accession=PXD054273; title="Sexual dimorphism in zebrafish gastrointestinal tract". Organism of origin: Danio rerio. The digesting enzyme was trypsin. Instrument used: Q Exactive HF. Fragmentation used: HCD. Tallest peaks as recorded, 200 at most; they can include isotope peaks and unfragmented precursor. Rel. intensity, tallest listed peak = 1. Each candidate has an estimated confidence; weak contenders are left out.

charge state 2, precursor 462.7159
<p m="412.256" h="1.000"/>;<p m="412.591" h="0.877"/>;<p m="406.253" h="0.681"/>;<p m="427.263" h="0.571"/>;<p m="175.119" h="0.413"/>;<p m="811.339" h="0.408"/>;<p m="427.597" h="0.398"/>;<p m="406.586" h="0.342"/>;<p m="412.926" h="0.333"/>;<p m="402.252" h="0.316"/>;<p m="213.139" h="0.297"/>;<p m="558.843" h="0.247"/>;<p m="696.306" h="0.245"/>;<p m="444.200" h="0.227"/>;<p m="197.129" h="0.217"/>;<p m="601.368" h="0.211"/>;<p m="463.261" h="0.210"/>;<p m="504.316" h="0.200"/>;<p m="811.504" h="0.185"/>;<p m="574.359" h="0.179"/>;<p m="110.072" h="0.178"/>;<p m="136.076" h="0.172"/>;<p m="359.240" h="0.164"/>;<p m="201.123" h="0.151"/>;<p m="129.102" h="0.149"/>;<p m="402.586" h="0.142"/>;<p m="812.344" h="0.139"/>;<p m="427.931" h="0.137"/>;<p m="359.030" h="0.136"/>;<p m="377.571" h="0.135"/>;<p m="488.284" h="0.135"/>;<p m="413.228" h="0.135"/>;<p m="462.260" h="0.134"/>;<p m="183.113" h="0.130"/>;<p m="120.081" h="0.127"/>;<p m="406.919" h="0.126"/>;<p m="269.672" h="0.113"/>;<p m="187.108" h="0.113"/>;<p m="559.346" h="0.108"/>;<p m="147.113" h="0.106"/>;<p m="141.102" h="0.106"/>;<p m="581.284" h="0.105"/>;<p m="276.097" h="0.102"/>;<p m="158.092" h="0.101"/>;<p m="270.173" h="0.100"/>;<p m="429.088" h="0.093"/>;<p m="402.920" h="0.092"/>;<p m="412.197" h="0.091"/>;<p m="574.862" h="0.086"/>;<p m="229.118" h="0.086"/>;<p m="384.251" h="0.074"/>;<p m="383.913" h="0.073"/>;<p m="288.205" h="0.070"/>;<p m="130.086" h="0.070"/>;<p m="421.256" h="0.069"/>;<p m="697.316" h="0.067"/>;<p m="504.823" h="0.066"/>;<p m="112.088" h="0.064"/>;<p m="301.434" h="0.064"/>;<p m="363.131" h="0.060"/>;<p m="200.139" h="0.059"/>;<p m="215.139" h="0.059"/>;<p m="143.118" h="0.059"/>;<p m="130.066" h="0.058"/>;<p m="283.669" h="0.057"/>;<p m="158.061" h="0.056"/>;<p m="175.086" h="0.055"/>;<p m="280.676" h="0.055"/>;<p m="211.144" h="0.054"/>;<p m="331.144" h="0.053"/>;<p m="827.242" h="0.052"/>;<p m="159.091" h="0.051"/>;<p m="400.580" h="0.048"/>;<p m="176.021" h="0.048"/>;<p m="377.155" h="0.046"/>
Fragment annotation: 175.12 is y1, 421.26 is y3, 581.28 is y4, 696.31 is y5, 811.34 is y6, 229.12 is b2, 158.09 is y1-NH3, 201.12 is a2, 112.09 is imm(R-NH3), 120.08 is imm(F), 812.34 is y6 13C
Possible identities:
1) LDDC[Carbamidomethyl]FVR 90%
Mods: carbamidomethylation on C4; Elemental formula: C39H61N11O13S; Precursor mass error: +0.2 ppm; Intensity explained: 15%; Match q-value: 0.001; Neutral mass: 923.417 Da; Residues whose order the peaks leave open: F5-V6